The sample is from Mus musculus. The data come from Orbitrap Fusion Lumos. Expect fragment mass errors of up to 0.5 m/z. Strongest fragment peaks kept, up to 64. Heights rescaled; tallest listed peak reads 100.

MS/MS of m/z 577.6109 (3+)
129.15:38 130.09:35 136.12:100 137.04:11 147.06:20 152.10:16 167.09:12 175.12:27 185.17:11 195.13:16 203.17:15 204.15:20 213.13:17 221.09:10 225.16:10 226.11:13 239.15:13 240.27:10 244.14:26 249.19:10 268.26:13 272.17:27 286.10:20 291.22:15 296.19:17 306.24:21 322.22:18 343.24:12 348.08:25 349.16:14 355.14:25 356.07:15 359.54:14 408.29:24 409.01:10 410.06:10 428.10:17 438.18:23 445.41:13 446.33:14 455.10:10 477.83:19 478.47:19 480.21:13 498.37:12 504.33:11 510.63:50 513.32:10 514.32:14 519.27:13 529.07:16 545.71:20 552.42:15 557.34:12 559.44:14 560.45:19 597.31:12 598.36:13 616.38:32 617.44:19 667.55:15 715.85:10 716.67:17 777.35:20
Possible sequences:
- TTPPTQKPPS(ph)PPMSGK - 99%
Molecular formula: C72H120N19O26PS
Monoisotopic mass: 1729.8110 Da
Mass error: -0.1 ppm
Cleavages seen: 7 of 15
Protein: Abl interactor 2 (Abi2, P62484)
Protein positions: 168-183
Protein's organism: Mus musculus
Fragment matches:
| m/z | ion |
|---|---|
| 147.06 | y1 +K |
| 204.15 | y2 +G |
| 291.22 | y3 +S |
| 519.27 | y5 +PM |
| 616.38 | y6 +P |
| 510.63 | y14+++ |
| 203.17 | b2 +TT |
| 498.37 | b5 +PPT |
| 129.15 | y1-H2O |
| 175.12 | a2 |
| 272.17 | a3 |
| 480.21 | b5-H2O or y9-H2O++ |